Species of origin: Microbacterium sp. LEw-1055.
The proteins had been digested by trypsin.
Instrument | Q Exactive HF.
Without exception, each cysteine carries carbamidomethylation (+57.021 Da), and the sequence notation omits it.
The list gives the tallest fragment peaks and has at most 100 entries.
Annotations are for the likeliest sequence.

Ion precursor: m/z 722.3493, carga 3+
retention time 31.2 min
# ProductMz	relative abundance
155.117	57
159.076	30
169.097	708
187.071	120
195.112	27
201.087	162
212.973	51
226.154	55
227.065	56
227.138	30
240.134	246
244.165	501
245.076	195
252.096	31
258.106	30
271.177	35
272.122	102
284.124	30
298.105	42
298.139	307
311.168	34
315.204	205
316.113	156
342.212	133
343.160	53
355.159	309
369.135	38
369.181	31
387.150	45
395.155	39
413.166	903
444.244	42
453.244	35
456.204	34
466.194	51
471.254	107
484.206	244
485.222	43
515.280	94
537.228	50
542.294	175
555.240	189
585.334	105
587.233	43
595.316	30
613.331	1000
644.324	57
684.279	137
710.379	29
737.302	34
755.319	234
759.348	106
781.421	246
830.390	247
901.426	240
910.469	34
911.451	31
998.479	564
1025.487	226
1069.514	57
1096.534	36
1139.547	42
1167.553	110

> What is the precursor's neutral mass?
That works out to 2164.026 Da: (m/z − 1.00728) × 3.

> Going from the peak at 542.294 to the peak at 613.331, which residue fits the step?
For a gap of 71.037, the match is alanine (A), with residue mass 71.037.

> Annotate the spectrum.
244.165	y2 +PK
315.204	y3 +A
444.244	y4 +E
515.280	y5 +A
644.324	y6 +E
759.348	y7 +D
830.390	y8 +A
901.426	y9 +A
998.479	y10 +P
1069.514	y11 +A
271.177	b3 +KAA
342.212	b4 +A
471.254	b5 +E
542.294	b6 +A
613.331	b7 +A
710.379	b8 +P
781.421	b9 +A
910.469	b10 +E
1025.487	b11 +D
1096.534	b12 +A
1167.553	b13 +A
226.154	y2-H2O
227.138	y2-NH3
453.244	b5-H2O
595.316	b7-H2O
585.334	a7
159.076	internal DA-CO
169.097	internal AP
187.071	internal DA
201.087	internal AE
227.065	internal ED-H2O
240.134	internal AAP
245.076	internal ED
258.106	internal DAA
272.122	internal AAE
298.105	internal AED-H2O
298.139	internal PAE
316.113	internal AED
343.160	internal AAAE
355.159	internal DAAP
387.150	internal AEDA
413.166	internal PAED
484.206	internal PAEDA
555.240	internal PAEDAA

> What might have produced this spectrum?
KAAAEAAPAEDAAPAADEAEAPK, secure

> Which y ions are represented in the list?
y2, y3, y4, y5, y6, y7, y8, y9, y10 and y11.